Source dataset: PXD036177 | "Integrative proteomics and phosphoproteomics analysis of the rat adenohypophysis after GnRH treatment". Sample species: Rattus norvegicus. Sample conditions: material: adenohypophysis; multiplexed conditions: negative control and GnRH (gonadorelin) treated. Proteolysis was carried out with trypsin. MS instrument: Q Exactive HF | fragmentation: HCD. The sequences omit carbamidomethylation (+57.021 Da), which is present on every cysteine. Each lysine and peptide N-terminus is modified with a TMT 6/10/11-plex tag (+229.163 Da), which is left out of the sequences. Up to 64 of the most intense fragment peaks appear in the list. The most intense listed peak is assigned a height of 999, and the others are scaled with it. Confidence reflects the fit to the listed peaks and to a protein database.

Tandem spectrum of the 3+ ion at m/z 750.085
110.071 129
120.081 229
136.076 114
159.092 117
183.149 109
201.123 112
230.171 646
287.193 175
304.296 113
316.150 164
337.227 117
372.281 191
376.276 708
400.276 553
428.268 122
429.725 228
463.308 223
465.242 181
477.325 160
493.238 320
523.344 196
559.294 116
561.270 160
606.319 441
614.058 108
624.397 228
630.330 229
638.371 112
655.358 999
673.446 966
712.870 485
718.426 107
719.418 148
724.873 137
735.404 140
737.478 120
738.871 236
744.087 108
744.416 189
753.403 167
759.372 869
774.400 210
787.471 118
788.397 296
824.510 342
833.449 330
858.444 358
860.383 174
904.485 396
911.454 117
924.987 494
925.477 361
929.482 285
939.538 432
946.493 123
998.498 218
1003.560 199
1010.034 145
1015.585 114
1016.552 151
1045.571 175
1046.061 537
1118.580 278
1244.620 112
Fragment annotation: none made
Possible identities: no reliable match
Measured neutral mass: 2247.233 Da